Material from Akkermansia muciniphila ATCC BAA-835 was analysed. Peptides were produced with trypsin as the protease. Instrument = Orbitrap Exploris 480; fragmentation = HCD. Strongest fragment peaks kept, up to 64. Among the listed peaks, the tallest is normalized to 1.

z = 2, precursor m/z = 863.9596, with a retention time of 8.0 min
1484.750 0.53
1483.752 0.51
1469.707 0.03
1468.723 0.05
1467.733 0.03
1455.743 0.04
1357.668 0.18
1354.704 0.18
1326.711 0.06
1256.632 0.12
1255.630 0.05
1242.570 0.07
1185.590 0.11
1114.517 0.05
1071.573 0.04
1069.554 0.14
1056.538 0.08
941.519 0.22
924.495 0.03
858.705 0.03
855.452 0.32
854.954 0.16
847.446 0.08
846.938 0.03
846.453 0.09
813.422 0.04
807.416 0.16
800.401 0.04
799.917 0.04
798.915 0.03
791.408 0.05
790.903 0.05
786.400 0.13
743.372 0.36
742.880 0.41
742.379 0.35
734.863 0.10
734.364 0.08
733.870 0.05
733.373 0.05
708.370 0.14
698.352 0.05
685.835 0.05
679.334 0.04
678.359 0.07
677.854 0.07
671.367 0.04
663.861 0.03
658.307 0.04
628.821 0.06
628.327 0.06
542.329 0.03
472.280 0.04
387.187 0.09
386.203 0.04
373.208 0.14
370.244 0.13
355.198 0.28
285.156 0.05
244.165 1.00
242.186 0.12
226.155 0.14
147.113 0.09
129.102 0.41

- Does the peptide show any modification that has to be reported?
  No, nothing to report.

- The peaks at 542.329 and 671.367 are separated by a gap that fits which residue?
  It works out to 129.038, which fits glutamate (E) (residue mass 129.043).

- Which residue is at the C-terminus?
  Residue: lysine (K).

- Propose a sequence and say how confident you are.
  IKQTAEDQRNAVEPK - near certain, 99%

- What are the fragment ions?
  y2 244.165, b13 M+1 1484.750, b13 1483.752, y1-H2O 129.102, b13++ M+1 742.880, y13++ 743.372, b13++ 742.379, precursor-NH3++ 855.452, y3-H2O 355.198, y8 941.519, b12 1354.704, y12 1357.668, y14++ 807.416, precursor-H2O++ 854.954, y2-H2O 226.155, y3 373.208, b7 786.400, b3 370.244, b2 242.186, y11 1256.632, y10 1185.590, y13-NH3++ 734.863, y1 147.113, y13-H2O++ 734.364, y9 1056.538, b12++ M+1 678.359, b12++ 677.854, y11++ 628.821, b11++ 628.327, a12 1326.711, b14++ M+1 791.408, y13-NH3 1468.723, b13-NH3++ 733.870, b14++ 790.903, internal NAV 285.156, b11 1255.630, b13-H2O++ 733.373, y12++ 679.334, y4 472.280, b6 671.367, y13-H2O 1467.733, b5 542.329, y8-NH3 924.495, y14-NH3++ 798.915

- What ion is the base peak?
  At m/z 244.165 the ion is y2, which denotes the last 2 residues (PK), charge 1+.

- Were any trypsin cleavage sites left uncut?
  2, on the C-terminal side of K2 and R9.

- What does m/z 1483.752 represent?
  m/z: 1483.752 | Ion: b13 | Description: the first 13 residues (IKQTAEDQRNAVE), charge 1+

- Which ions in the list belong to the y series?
  y1, y2, y3, y4, y8, y9, y10, y11, y12, y13 and y14.